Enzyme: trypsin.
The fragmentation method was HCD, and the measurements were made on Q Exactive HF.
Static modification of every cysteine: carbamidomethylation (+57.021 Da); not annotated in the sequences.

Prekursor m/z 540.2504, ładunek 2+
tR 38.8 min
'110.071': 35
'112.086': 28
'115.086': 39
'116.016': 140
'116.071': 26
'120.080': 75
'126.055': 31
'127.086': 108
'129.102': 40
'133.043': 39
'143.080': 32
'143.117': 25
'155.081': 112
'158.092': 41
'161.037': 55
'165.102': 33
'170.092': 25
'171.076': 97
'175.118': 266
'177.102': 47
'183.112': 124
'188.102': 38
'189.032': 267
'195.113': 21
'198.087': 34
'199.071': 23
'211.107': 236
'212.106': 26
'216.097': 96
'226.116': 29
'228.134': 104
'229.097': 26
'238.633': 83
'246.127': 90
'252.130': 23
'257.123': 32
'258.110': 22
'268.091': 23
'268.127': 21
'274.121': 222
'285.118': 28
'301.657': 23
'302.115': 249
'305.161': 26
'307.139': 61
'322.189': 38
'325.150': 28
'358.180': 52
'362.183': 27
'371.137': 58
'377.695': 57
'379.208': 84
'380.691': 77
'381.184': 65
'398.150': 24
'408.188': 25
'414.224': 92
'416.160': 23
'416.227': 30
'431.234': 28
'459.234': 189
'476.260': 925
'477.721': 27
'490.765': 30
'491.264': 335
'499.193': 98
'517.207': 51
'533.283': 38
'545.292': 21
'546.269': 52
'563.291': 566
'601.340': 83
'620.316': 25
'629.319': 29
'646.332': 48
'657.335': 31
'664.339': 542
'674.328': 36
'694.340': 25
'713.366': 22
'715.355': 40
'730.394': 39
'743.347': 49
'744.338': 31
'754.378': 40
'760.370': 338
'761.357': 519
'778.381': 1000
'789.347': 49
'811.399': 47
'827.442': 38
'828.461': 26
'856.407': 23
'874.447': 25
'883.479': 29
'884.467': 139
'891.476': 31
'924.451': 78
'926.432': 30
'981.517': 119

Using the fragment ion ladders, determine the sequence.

Precursor m/z 540.2504, charge 2+, neutral mass 1078.486 Da.

y ions: C-terminus first, starting mass water plus a proton (19.018):
y1 175.118: +156.100 = R
y2 322.189: +147.071 = F
y3 379.208: +57.019 = G
y4 476.260: +97.052 = P
y5 563.291: +87.031 = S
y6 664.339: +101.048 = T
y7 778.381: +114.042 = N
Between the last y ion and the whole peptide (MH+): 301.11 = a gap that fits D + W (order open)

Reading the b ions from the N-terminus, with a proton (1.007) as the start:
b1 189.032: +188.025 = C(+57.02) with the terminal +27.99
b2 302.115: +113.083 = L/I
b3 416.160: +114.045 = N
b4 517.207: +101.047 = T

Peptide matched to the spectrum: [+27.9949]-CINTSPGFR, computed mass 1078.487 Da. The masses do not tell L from I, so that choice is not read from the ladders.

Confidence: 90%
Interpreted peaks: 778.381 = y7 | 476.260 = y4 | 563.291 = y5 | 664.339 = y6 | 761.357 = y7-17 | 760.370 = y7-18 | 189.032 = b1 | 175.118 = y1 | 302.115 = b2 | 274.121 = a2 | 459.234 = y4-17 | 155.081 = internal-PG | 127.086 = internal-PG-28 | 228.134 = internal-IN | 499.193 = b4-18 | 216.097 = internal-NT | 379.208 = y3 | 238.633 = y4^2+ | 380.691 = y7-18^2+ | 120.080 = immonium F | 381.184 = y7-17^2+ | 161.037 = a1 | 546.269 = y5-17 | 517.207 = b4 | 646.332 = y6-18 | 158.092 = y1-17 | 133.043 = immonium C(cam) | 322.189 = y2 | 188.102 = internal-NT-28 | 198.087 = internal-NT-18 | 112.086 = immonium R-17 | 362.183 = y3-17 | 305.161 = y2-17 | 874.447 = y8-17 | 398.150 = b3-18 | 416.160 = b3